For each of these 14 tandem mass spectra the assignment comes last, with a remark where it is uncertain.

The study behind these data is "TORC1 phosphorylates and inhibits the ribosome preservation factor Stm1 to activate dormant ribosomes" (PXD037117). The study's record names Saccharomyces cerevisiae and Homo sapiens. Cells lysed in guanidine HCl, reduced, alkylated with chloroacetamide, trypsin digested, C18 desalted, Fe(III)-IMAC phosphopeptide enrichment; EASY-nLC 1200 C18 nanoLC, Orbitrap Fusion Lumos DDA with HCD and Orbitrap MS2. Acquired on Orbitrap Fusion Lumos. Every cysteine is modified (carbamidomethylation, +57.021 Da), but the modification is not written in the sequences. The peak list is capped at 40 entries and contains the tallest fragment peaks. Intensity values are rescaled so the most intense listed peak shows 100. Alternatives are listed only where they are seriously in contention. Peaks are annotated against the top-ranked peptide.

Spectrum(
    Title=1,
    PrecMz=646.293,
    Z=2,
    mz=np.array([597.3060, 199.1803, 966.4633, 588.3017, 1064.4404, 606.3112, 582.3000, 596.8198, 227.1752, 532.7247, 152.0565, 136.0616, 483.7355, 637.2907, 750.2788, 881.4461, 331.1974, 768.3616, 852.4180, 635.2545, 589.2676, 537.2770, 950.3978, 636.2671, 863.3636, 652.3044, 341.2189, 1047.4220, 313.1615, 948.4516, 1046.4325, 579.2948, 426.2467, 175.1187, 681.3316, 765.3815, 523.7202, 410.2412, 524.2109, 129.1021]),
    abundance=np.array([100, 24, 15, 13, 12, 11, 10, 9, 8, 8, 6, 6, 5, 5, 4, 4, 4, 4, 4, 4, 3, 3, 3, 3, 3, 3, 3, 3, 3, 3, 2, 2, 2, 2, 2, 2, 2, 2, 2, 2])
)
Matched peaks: nothing assigned
Rank 1: no peptide assigned
Precursor neutral mass: 1290.571 Da

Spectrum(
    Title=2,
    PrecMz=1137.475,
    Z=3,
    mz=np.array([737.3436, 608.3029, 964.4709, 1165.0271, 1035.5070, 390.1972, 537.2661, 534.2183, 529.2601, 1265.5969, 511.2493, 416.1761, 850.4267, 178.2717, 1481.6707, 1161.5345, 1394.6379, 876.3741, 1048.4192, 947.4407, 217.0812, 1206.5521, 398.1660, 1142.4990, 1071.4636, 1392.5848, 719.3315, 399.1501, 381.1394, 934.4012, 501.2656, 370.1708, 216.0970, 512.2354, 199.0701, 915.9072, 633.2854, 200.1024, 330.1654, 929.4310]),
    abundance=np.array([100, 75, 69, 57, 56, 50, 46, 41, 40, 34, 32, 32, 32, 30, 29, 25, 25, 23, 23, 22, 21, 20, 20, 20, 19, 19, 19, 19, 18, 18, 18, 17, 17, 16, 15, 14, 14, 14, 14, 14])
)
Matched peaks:
m/z 199.0701: internal SE-H2O
m/z 200.1024: b_2
m/z 217.0812: internal SE
m/z 330.1654: internal SEL
m/z 390.1972: y_3
m/z 398.1660: b_4-H2O
m/z 399.1501: b_4-NH3
m/z 416.1761: b_4
m/z 501.2656: a_5
m/z 511.2493: b_5-H2O
m/z 512.2354: b_5-NH3
m/z 529.2601: b_5
m/z 534.2183: internal PSSFD
m/z 537.2661: y_4
m/z 608.3029: y_5
m/z 633.2854: internal PSSFDV
m/z 719.3315: y_6-H2O
m/z 737.3436: y_6
m/z 850.4267: y_7
m/z 929.4310: b_9-H2O
m/z 947.4407: b_9
m/z 964.4709: y_8
m/z 1035.5070: y_9
m/z 1161.5345: b_11
m/z 1265.5969: y_11
m/z 1392.5848: y_26-H3PO4^2+
m/z 1394.6379: y_12
m/z 1481.6707: y_13
Rank 1: QASELPSSFDVNEGDGS(ph)ESEETANIEAFNEK (low); alternatively QASELPSS(ph)FDVNEGDGSESEETANIEAFNEK (low); alternatively QASELPS(ph)SFDVNEGDGSESEETANIEAFNEK (very low)
Precursor neutral mass: 3409.403 Da

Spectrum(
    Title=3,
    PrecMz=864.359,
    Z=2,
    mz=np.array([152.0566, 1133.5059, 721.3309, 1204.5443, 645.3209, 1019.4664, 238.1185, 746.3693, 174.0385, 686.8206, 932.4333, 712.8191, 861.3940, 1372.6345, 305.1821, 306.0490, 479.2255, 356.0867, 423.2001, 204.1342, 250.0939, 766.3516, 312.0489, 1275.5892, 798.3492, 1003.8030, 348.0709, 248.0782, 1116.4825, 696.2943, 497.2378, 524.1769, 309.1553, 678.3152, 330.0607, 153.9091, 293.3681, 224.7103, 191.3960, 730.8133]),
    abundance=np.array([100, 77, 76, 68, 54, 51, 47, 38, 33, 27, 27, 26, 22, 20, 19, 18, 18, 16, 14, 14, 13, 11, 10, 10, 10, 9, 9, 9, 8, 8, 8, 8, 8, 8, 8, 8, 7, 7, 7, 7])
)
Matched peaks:
m/z 204.1342: y_2
m/z 305.1821: y_3
m/z 356.0867: b_3
m/z 497.2378: b_6-H3PO4
m/z 524.1769: b_5
m/z 645.3209: y_6
m/z 686.8206: y_14^2+
m/z 721.3309: y_15-H3PO4^2+
m/z 746.3693: y_7
m/z 861.3940: y_8
m/z 932.4333: y_9
m/z 1019.4664: y_10
m/z 1116.4825: y_11-NH3
m/z 1133.5059: y_11
m/z 1204.5443: y_12
m/z 1275.5892: y_13
m/z 1372.6345: y_14
Rank 1: STS(ph)PAANSADTPNETGK (high); alternatively S(ph)TSPAANSADTPNETGK (very low)
Modified residues: phosphorylation on S3
Calculated monoisotopic mass: 1726.7047 Da
Precursor neutral mass: 1726.703 Da

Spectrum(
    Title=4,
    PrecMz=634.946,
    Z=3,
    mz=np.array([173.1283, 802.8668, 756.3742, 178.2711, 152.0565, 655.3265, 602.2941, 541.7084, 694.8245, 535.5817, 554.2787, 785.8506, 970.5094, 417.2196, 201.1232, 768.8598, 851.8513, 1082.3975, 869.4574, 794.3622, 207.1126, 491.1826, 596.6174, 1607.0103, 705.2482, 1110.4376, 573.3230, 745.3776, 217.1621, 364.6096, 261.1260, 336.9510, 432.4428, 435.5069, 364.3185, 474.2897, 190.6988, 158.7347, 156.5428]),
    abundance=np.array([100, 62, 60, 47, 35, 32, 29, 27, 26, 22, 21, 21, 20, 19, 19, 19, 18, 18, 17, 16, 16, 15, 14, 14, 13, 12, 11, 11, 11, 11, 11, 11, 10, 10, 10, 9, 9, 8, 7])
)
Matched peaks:
m/z 173.1283: a_2
m/z 201.1232: b_2
m/z 417.2196: y_3
m/z 554.2787: y_4
m/z 655.3265: y_5
m/z 694.8245: y_12^2+
m/z 756.3742: y_6
m/z 802.8668: y_14-H3PO4^2+
m/z 851.8513: y_14^2+
m/z 869.4574: y_7
m/z 970.5094: y_8
Rank 1: TVS(ph)FSDDTTLTTHQNR (high); alternatively TVSFS(ph)DDTTLTTHQNR (very low)
Modified residues: phosphorylation on S3
Calculated monoisotopic mass: 1901.8157 Da
Precursor neutral mass: 1901.816 Da

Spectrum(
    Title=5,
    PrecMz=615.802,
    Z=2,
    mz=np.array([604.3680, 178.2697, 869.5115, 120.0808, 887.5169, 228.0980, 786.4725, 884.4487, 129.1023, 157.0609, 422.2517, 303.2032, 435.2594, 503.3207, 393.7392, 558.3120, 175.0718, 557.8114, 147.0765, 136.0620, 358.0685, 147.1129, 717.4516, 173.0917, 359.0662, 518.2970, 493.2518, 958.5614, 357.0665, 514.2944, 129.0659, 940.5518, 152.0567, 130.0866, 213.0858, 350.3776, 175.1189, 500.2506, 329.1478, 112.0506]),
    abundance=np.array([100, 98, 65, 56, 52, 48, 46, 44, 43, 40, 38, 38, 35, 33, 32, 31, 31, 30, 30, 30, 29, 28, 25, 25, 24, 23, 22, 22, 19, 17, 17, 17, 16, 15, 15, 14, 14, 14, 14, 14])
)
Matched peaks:
m/z 129.1023: y_1-H2O
m/z 130.0866: y_1-NH3
m/z 147.0765: a_2
m/z 147.1129: y_1
m/z 157.0609: b_2-H2O
m/z 173.0917: internal AT
m/z 175.0718: b_2
m/z 228.0980: b_3-H2O
m/z 303.2032: y_3
m/z 329.1478: b_4-H2O
m/z 393.7392: y_8-H3PO4^2+
m/z 493.2518: y_9^2+
m/z 503.3207: y_5
m/z 604.3680: y_6
m/z 717.4516: y_7
m/z 786.4725: y_8-H3PO4
m/z 884.4487: y_8
m/z 887.5169: y_9-H3PO4
m/z 958.5614: y_10-H3PO4
Rank 1: SSATS(ph)ITSLGVK (very high)
Modified residues: phosphorylation on S5
Calculated monoisotopic mass: 1229.5904 Da
Precursor neutral mass: 1229.589 Da

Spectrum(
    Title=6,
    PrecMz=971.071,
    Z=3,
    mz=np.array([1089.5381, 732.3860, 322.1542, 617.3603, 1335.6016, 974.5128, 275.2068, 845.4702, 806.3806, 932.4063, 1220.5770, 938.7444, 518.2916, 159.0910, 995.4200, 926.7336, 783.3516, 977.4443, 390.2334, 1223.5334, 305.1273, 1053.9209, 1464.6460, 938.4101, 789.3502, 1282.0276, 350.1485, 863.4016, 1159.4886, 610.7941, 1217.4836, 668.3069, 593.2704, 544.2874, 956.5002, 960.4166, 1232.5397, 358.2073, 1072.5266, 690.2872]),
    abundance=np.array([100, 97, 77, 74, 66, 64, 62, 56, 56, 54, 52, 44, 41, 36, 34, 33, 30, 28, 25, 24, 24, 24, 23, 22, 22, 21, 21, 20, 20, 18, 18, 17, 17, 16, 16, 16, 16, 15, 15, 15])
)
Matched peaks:
m/z 159.0910: W immonium
m/z 275.2068: y_2
m/z 322.1542: a_2
m/z 350.1485: b_2
m/z 390.2334: y_3
m/z 518.2916: y_4
m/z 593.2704: b_4
m/z 610.7941: y_10^2+
m/z 617.3603: y_5
m/z 668.3069: y_11^2+
m/z 690.2872: b_5-NH3
m/z 732.3860: y_6
m/z 783.3516: y_13^2+
m/z 789.3502: b_6-NH3
m/z 806.3806: b_6
m/z 845.4702: y_7
m/z 863.4016: b_7
m/z 938.4101: p-H3PO4^3+
m/z 938.7444: p-H3PO4^3+ M+1
m/z 956.5002: y_8-H2O
m/z 960.4166: b_8-NH3
m/z 974.5128: y_8
m/z 977.4443: b_8
m/z 1089.5381: y_9
m/z 1217.4836: y_21^2+
m/z 1220.5770: y_10
m/z 1232.5397: y_22-H3PO4^2+
m/z 1335.6016: y_11
m/z 1464.6460: y_12
Rank 1: WYKDNVGNS(ph)SDTEDMDEIDVQDKK (low); alternatively WYKDNVGNSS(ph)DTEDMDEIDVQDKK (low)
Precursor neutral mass: 2910.191 Da

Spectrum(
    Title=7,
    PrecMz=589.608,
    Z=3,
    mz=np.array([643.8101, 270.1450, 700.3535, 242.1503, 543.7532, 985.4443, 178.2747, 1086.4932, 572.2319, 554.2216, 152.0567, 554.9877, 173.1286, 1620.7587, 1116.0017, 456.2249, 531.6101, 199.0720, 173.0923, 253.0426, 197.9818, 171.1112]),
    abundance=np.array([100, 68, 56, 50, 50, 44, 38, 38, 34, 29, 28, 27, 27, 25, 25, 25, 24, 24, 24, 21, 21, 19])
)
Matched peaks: nothing assigned
Rank 1: unknown
Precursor neutral mass: 1765.802 Da

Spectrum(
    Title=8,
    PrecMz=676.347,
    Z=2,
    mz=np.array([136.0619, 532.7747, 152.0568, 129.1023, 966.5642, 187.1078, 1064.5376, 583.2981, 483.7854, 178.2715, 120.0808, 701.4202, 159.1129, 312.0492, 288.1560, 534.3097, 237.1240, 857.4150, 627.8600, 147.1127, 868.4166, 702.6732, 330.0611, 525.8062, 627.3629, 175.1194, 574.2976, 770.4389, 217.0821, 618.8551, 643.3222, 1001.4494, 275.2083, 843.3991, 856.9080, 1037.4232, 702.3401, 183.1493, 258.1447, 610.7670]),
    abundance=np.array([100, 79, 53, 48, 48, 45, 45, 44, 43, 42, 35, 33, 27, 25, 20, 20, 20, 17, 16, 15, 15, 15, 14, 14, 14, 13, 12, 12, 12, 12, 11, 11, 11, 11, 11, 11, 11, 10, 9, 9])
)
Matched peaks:
m/z 129.1023: y_1-H2O
m/z 147.1127: y_1
m/z 159.1129: a_2
m/z 187.1078: b_2
m/z 258.1447: internal EK
m/z 275.2083: y_2
m/z 288.1560: b_3
m/z 483.7854: y_9-H3PO4^2+
m/z 532.7747: y_9^2+
m/z 534.3097: y_10-H3PO4^2+
m/z 574.2976: y_10-H2O^2+
m/z 583.2981: y_10^2+
m/z 627.3629: p-H3PO4^2+
m/z 627.8600: p-H3PO4^2+ M+1
m/z 701.4202: y_6
m/z 770.4389: y_7-H3PO4
m/z 868.4166: y_7
m/z 966.5642: y_9-H3PO4
m/z 1064.5376: y_9
Rank 1: SVTPVS(ph)PSIEKK (very high)
Modified residues: phosphorylation on S6
Calculated monoisotopic mass: 1350.6796 Da
Precursor neutral mass: 1350.679 Da

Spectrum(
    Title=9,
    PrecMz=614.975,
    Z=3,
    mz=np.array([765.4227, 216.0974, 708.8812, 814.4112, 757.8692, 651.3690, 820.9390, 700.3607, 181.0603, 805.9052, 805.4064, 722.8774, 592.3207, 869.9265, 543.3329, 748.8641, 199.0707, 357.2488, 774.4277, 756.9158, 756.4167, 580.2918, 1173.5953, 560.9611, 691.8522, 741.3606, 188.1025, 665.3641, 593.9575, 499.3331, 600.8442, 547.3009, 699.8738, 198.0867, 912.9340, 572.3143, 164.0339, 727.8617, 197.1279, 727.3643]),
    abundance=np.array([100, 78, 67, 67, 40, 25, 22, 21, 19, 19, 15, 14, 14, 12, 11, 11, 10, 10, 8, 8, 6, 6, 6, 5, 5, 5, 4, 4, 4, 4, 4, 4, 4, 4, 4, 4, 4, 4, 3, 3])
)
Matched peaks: nothing assigned
Rank 1: not identified
Precursor neutral mass: 1841.903 Da

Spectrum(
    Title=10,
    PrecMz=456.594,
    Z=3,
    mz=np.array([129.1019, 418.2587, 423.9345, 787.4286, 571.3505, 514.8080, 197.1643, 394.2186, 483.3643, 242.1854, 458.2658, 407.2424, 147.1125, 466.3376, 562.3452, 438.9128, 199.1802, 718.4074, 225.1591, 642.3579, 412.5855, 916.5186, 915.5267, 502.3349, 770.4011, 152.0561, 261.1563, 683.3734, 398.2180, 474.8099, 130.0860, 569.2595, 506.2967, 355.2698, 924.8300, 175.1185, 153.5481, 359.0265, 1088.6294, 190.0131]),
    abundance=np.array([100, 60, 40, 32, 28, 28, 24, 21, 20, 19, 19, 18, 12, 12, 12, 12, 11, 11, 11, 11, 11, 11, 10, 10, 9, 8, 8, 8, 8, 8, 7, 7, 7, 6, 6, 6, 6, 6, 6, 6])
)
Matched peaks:
m/z 129.1019: y_1-H2O
m/z 130.0860: y_1-NH3
m/z 147.1125: y_1
m/z 225.1591: b_2-NH3
m/z 242.1854: b_2
m/z 261.1563: y_2
m/z 355.2698: b_3
m/z 394.2186: y_7-H3PO4^2+
m/z 423.9345: p-H3PO4^3+
m/z 458.2658: y_8-H3PO4^2+
m/z 466.3376: b_4-NH3
m/z 483.3643: b_4
m/z 502.3349: y_4
m/z 514.8080: y_9-H3PO4^2+
m/z 562.3452: b_10-H3PO4^2+
m/z 571.3505: y_10-H3PO4^2+
m/z 718.4074: y_6
m/z 787.4286: y_7-H3PO4
m/z 915.5267: y_8-H3PO4
m/z 916.5186: y_8-H3PO4 M+1
Rank 1: KIIKS(ph)SEKLNK (high); alternatively KIIKSS(ph)EKLNK (very low)
Modified residues: phosphorylation on S5
Calculated monoisotopic mass: 1366.7585 Da
Precursor neutral mass: 1366.760 Da

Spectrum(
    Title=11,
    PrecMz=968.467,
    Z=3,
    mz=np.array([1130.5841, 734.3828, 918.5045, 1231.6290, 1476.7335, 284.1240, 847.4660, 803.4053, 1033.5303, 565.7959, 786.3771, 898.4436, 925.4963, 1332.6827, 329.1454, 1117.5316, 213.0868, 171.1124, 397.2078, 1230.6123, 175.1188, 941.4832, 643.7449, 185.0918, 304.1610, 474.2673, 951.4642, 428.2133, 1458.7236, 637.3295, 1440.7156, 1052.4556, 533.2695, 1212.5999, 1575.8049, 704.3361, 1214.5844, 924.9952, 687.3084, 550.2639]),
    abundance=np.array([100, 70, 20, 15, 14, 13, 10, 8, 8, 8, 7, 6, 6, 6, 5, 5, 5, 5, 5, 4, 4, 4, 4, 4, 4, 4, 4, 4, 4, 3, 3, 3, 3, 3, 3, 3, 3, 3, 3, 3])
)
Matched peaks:
m/z 171.1124: b_2
m/z 175.1188: y_1
m/z 185.0918: internal PD-CO
m/z 213.0868: internal PD
m/z 284.1240: internal PDA
m/z 304.1610: y_2
m/z 397.2078: internal PDAL
m/z 474.2673: y_4
m/z 533.2695: b_5
m/z 565.7959: y_10^2+
m/z 637.3295: y_5
m/z 687.3084: b_7-NH3
m/z 704.3361: b_7
m/z 734.3828: y_6
m/z 786.3771: b_8-NH3
m/z 803.4053: b_8
m/z 847.4660: y_7
m/z 918.5045: y_8
m/z 1033.5303: y_9
m/z 1117.5316: b_12-H3PO4
m/z 1130.5841: y_10
m/z 1230.6123: b_13-H3PO4
m/z 1231.6290: y_11
m/z 1332.6827: y_12
m/z 1458.7236: y_14-H2O
m/z 1476.7335: y_14
m/z 1575.8049: y_15
Rank 1: AVFNTGNVS(ph)GTSIVGSTTPDALPYGIER (low); alternatively AVFNTGNVSGTS(ph)IVGSTTPDALPYGIER (low); alternatively AVFNTGNVSGT(ph)SIVGSTTPDALPYGIER (very low)
Precursor neutral mass: 2902.379 Da

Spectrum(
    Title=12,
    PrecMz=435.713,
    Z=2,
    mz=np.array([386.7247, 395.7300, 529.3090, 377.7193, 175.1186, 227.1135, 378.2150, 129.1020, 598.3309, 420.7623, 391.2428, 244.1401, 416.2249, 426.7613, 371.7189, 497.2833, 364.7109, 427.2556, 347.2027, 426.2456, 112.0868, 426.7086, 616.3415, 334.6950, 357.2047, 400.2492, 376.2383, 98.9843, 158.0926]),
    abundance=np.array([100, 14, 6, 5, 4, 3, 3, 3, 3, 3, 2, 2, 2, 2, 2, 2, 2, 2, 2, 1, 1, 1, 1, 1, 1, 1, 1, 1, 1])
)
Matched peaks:
m/z 112.0868: R-NH3 immonium
m/z 158.0926: y_1-NH3
m/z 175.1186: y_1
m/z 227.1135: b_2-NH3
m/z 244.1401: b_2
m/z 347.2027: y_3
m/z 386.7247: p-H3PO4^2+
m/z 416.2249: y_4-H3PO4
m/z 426.2456: b_4-H3PO4
m/z 426.7086: p-H2O^2+
m/z 497.2833: b_5-H3PO4
m/z 529.3090: y_5-H3PO4
m/z 598.3309: b_6-H3PO4
Rank 1: SRIS(ph)ATR (very high)
Modified residues: phosphorylation on S4
Calculated monoisotopic mass: 869.4120 Da
Precursor neutral mass: 869.411 Da

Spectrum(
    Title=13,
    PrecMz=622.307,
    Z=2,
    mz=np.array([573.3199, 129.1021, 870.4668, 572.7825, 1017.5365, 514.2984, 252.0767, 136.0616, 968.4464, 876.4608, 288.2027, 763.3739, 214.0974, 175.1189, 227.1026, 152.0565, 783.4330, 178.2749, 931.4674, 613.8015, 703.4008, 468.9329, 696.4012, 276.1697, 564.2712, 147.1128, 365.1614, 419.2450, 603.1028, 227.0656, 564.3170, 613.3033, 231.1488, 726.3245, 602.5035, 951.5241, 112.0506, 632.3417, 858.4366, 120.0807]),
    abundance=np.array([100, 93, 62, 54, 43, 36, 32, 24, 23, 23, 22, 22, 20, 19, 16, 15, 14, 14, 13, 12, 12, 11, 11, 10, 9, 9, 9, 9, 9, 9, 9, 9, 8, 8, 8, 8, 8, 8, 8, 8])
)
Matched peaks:
m/z 120.0807: F immonium
m/z 175.1189: y_1
m/z 227.1026: internal PE
m/z 276.1697: b_2
m/z 288.2027: y_2
m/z 514.2984: y_4
m/z 573.3199: p-H3PO4^2+
m/z 613.3033: p-H2O^2+
m/z 613.8015: p-H2O^2+ M+1
m/z 632.3417: b_6-H3PO4
m/z 696.4012: y_6-H3PO4
m/z 783.4330: y_7-H3PO4
m/z 858.4366: b_8-H3PO4
m/z 870.4668: y_8-H3PO4
m/z 968.4464: y_8
m/z 1017.5365: y_9-H3PO4
Rank 1: KFSSLS(ph)PELR (high)
Modified residues: phosphorylation on S6
Calculated monoisotopic mass: 1242.6010 Da
Precursor neutral mass: 1242.599 Da

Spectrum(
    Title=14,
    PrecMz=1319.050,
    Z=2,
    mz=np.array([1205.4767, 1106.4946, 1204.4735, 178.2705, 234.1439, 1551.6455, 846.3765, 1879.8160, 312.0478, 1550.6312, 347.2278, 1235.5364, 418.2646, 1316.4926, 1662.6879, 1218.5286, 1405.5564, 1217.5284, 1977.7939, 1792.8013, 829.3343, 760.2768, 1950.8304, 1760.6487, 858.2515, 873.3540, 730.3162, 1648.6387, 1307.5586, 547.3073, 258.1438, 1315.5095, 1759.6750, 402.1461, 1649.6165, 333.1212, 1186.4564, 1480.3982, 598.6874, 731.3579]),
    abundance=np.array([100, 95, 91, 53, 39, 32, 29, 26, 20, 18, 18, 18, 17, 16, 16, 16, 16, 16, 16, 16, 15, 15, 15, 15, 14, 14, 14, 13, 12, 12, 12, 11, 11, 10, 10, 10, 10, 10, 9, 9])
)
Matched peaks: nothing assigned
Rank 1: no reliable match
Precursor neutral mass: 2636.085 Da